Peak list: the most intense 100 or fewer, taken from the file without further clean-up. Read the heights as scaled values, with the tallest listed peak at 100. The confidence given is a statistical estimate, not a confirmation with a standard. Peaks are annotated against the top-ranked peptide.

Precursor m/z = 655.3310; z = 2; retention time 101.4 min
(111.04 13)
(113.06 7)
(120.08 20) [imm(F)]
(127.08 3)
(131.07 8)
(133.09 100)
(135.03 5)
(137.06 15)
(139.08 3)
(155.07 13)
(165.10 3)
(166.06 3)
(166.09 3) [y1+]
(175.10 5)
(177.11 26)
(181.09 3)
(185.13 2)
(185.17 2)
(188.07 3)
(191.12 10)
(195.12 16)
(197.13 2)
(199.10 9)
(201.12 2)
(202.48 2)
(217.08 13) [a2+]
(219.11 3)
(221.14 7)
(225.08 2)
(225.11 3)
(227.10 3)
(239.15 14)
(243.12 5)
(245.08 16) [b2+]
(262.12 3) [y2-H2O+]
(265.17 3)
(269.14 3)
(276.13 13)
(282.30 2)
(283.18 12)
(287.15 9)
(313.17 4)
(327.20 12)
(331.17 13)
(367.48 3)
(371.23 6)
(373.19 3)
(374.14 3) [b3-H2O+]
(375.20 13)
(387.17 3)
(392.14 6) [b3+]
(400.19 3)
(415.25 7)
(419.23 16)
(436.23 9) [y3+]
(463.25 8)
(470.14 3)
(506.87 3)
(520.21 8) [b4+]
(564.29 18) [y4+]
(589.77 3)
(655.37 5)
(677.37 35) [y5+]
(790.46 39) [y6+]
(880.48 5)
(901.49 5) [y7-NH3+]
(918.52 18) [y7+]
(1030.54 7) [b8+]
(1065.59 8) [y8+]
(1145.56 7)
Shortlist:
* DEFQLLQRNF (near certain, 99%)
PTMs: none
Calculated monoisotopic mass: 1308.6463 Da
Share of listed intensity explained: 32%
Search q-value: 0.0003
Source protein: ADP-ribosylation factor-like protein 2-binding protein (ARL2BP, Q9Y2Y0)

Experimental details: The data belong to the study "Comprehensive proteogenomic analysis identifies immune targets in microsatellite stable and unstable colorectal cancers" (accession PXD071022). The sample was obtained from Homo sapiens. Sample details: material: primary tumor tissue (large intestine); clinical group: colorectal adenocarcinoma; extract: HLA class I peptides (W6/32 immunoprecipitation). Was there a digestion step? No, the peptides were measured without protease treatment. Tandem mass spectra were obtained on Orbitrap Ascend.